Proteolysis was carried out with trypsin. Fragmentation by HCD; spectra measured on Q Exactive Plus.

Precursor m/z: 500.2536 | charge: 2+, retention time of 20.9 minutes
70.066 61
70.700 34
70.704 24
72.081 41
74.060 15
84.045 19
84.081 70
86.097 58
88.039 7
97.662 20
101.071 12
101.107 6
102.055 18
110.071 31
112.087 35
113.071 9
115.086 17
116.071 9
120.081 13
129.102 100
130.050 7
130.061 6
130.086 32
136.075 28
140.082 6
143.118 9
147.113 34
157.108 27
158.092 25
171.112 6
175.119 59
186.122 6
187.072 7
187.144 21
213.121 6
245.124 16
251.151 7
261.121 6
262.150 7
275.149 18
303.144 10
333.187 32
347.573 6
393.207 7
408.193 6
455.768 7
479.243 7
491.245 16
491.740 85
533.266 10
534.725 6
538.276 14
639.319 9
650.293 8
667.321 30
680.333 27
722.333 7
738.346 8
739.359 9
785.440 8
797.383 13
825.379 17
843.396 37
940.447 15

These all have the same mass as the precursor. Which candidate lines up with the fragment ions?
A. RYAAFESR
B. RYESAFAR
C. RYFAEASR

C fits best. Tally of matched b and y ions: 6 for A, 4 for B and 9 for C.

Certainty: high, 99%
Assigned peaks:
- 84.045: immonium E-H2O
- 102.055: immonium E
- 112.087: immonium R-NH3
- 120.081: immonium F
- 136.075: immonium Y
- 157.108: y1-H2O
- 158.092: y1-NH3
- 175.119: y1
- 245.124: y2-NH3
- 262.150: y2
- 303.144: b2-NH3
- 333.187: y3
- 491.245: parent-H2O++
- 491.740: parent-NH3++
- 533.266: y5
- 538.276: b4
- 639.319: a5
- 650.293: b5-NH3
- 667.321: b5
- 680.333: y6
- 825.379: b7
- 843.396: y7